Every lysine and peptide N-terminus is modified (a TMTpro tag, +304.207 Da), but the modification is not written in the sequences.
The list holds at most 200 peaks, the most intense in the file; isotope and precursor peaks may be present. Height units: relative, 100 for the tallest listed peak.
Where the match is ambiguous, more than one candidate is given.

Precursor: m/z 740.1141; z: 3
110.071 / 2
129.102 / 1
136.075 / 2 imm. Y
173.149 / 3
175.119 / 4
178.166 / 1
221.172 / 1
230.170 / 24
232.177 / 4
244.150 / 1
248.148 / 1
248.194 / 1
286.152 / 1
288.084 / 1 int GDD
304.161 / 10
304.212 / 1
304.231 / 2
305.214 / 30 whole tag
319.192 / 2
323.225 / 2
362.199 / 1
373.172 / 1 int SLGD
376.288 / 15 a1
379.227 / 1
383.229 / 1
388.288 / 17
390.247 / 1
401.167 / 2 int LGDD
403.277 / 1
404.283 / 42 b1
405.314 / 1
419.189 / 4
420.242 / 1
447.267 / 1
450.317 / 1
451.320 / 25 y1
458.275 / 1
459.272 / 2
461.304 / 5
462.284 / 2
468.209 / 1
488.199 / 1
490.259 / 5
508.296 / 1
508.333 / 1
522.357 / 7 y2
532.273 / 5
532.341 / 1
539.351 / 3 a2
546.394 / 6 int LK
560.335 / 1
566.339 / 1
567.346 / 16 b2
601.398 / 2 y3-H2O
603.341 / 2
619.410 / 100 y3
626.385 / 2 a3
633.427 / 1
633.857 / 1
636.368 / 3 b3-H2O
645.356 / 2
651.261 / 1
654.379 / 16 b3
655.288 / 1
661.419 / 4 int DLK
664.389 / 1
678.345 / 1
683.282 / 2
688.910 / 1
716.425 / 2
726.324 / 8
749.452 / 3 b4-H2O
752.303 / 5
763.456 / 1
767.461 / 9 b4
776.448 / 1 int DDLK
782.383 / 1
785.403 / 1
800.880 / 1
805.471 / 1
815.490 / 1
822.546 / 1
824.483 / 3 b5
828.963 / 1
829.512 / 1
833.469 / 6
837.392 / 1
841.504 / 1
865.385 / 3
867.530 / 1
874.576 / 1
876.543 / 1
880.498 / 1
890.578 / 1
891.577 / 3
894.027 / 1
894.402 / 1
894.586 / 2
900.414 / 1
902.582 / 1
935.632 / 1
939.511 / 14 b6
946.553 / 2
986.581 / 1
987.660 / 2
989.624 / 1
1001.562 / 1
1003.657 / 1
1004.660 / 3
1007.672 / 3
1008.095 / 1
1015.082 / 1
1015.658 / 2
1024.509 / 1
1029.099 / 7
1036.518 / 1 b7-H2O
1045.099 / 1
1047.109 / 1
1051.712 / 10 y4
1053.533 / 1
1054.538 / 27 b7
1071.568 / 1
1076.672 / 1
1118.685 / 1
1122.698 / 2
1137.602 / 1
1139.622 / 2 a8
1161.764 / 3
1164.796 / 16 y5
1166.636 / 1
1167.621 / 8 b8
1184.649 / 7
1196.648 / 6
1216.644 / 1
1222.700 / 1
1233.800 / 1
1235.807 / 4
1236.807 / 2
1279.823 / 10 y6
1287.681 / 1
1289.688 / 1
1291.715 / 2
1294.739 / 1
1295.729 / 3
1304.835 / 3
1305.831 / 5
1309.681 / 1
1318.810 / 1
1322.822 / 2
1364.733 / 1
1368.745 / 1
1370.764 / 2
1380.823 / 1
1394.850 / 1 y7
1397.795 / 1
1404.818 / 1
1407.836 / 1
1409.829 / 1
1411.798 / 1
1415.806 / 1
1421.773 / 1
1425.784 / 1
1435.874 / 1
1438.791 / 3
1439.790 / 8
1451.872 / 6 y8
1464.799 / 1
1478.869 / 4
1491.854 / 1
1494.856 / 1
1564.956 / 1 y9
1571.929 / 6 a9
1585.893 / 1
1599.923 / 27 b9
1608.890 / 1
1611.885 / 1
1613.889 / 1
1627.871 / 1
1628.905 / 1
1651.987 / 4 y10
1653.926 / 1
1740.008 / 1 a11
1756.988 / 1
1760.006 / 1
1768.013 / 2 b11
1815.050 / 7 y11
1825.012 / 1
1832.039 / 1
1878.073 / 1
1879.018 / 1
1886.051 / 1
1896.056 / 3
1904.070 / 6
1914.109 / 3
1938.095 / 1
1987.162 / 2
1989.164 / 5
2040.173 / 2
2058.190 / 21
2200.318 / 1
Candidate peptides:
* VYSLGDDLKPAK (confidence 0.99)
Modifications: only the fixed ones; Elemental formula: C83[13C]21H171N17[15N]6O28; Calculated monoisotopic mass: 2217.3191 Da; Share of listed intensity explained: 56%; Backbone bonds with an ion: 11 of 11; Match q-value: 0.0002; Neutral mass: 2217.320 Da

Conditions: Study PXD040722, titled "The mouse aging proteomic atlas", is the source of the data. Source organism: Mus musculus. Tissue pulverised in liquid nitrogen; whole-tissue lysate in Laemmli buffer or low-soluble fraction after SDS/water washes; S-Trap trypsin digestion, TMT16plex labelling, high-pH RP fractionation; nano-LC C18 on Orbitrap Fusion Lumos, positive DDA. Sample conditions: strain: C57BL/6J; genotype: wild type; mixed in run: ages 6, 15, 24 and 30 months. Enzyme used for proteolysis: trypsin. What were the spectra measured on? Orbitrap Fusion Lumos.